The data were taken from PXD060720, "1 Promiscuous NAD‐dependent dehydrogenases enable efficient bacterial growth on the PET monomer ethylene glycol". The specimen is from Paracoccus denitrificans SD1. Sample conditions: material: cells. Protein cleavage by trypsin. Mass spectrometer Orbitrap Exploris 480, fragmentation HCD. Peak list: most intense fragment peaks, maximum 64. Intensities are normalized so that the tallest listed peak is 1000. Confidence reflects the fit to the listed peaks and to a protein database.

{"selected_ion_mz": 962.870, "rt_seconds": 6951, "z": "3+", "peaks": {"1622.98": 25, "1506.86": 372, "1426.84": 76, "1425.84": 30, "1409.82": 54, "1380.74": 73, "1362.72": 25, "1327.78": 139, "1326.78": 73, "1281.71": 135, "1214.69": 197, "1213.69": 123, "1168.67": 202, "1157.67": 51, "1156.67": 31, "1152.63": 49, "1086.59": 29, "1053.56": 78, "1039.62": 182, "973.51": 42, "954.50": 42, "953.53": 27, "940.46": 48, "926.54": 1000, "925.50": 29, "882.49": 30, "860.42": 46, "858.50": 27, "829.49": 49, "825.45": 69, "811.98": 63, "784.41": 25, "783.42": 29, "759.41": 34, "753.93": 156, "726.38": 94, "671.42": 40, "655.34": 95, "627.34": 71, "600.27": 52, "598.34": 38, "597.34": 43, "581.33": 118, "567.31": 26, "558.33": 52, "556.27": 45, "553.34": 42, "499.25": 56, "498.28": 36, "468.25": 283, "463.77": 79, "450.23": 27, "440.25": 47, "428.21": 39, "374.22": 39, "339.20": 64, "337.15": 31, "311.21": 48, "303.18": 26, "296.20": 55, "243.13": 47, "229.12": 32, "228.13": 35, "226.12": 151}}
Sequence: GVAEAAGVAVDLVEVPGALEIPSAIALAAGR (high, 99%)
Elemental formula: C128H216N34O41
Monoisotopic mass: 2885.5862 Da
Bonds covered: 20 of 30
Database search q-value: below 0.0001
From protein: 6,7-dimethyl-8-ribityllumazine synthase (ribH, A1B2B0)
Residues: 42-72
Species: Paracoccus denitrificans
Precursor neutral mass: 2885.588 Da
Labelled peaks: 226.12 internal-PGA | 228.13 b3 | 229.12 internal-DL | 243.13 internal-LE | 303.18 y3 | 339.20 internal-PGAL | 374.22 y4 | 428.21 b5 | 440.25 internal-PSAIA | 463.77 y10^2+ | 468.25 internal-PGALE | 499.25 b6 | 556.27 b7 | 558.33 y6 | 581.33 internal-PGALEI | 655.34 b8 | 671.42 y7 | 726.38 b9 | 753.93 y16^2+ | 825.45 b10 | 829.49 y9 | 926.54 y10 | 940.46 b11 | 1039.62 y11 | 1053.56 b12 | 1152.63 b13 | 1157.67 y24-NH3^2+ | 1168.67 y12 | 1362.72 b15-H2O | 1380.74 b15 | 1409.82 y15 | 1506.86 y16